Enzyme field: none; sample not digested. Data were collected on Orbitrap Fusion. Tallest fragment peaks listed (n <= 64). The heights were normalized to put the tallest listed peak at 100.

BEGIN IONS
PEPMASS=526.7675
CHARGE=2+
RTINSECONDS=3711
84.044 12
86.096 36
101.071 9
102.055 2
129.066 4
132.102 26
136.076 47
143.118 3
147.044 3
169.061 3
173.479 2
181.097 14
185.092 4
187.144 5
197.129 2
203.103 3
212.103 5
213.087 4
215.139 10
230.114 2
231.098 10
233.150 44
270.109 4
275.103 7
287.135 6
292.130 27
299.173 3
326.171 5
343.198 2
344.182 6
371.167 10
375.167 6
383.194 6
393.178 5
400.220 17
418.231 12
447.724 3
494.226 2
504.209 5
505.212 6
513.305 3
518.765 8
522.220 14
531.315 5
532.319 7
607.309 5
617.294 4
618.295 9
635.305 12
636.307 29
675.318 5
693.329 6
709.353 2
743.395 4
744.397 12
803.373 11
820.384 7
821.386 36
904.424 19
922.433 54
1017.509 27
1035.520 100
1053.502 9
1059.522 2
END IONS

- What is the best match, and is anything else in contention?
  YQTEIGQTL
Match probability: 0.99

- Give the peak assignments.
  84.04 imm E-H2O | 86.10 imm L/I | 101.07 imm Q | 102.06 imm E | 132.10 y1 | 136.08 imm Y | 215.14 y2-H2O | 233.15 y2 | 275.10 b2-NH3 | 287.14 int GQT | 292.13 b2 | 299.17 int IGQ | 343.20 y3-H2O | 344.18 y3-NH3 | 375.17 b3-H2O | 393.18 b3 | 400.22 y4-H2O | 418.23 y4 | 494.23 a4 | 504.21 b4-H2O | 513.31 y5-H2O | 522.22 b4 | 531.32 y5 | 607.31 a5 | 617.29 b5-H2O | 635.31 b5 | 743.40 y7-H2O | 820.38 b7